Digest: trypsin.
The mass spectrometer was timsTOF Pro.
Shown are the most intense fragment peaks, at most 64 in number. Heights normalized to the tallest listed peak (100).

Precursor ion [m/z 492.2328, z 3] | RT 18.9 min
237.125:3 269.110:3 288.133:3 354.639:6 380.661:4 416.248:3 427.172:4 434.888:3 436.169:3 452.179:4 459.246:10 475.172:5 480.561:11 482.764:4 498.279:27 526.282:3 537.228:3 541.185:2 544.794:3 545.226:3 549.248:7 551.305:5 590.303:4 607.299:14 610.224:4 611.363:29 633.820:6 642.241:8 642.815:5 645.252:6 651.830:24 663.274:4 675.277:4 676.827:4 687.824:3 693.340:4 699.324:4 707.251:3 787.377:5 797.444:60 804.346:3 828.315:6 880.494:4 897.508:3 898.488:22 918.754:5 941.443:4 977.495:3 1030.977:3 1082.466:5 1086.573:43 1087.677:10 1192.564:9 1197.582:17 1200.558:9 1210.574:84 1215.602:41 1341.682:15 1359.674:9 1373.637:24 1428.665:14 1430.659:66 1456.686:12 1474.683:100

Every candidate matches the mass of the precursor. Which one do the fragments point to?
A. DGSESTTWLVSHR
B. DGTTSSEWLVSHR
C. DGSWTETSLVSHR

DGSESTTWLVSHR (A). Matched b and y ions: 8 for A, 5 for B and 5 for C.

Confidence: 90%
Peak assignments:
y11+++	434.888
y4+	498.279
y5+	611.363
y11-H2O++	642.815
y11++	651.830
y6+	797.444
y7-H2O+	880.494
y7+	898.488
y9+	1086.573
y10+	1215.602
y12+	1359.674